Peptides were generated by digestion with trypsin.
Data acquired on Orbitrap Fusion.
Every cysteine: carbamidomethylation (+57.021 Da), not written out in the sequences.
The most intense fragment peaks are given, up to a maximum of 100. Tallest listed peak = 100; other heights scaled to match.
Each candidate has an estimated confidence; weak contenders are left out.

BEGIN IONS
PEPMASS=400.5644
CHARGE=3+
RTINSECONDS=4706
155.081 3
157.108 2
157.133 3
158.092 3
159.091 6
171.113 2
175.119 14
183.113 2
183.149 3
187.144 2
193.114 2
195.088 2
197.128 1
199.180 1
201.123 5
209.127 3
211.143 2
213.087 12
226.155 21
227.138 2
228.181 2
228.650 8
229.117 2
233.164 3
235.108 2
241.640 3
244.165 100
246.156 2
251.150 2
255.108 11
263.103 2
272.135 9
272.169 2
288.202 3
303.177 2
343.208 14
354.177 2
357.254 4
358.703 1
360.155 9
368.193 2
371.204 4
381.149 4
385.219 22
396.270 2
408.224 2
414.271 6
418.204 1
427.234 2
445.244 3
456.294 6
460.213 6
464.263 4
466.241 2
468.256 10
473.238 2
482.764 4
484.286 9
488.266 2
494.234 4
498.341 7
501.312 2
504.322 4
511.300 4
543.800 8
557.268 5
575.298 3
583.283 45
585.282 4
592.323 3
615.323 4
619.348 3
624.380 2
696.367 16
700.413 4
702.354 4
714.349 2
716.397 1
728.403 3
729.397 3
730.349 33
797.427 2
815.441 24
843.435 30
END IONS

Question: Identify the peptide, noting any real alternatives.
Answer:
  IDRVPDFIPK (confidence 99%)

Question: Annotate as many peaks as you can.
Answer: 193.114 = b3^2 | 201.123 = a2 | 226.155 = y2-H2O | 227.138 = y2-NH3 | 229.117 = b2 | 244.165 = y2 | 358.703 = y6^2 | 360.155 = internal PDF | 368.193 = b3-NH3 | 371.204 = internal DRV | 385.219 = b3 | 456.294 = a4 | 468.256 = internal DRVP | 473.238 = internal PDFI | 484.286 = b4 | 504.322 = y4 | 543.800 = y9^2 | 619.348 = y5 | 696.367 = b6 | 716.397 = y6 | 815.441 = a7 | 843.435 = b7

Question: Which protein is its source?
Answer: Uncharacterized protein (SPOA0123, Q5LLA3, Ruegeria pomeroyi), residues 455 to 464.

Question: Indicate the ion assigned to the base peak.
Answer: Peak m/z 244.165 -> y2: the last 2 residues (PK), charge 1+.

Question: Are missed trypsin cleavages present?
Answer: It contains 1, located after R3.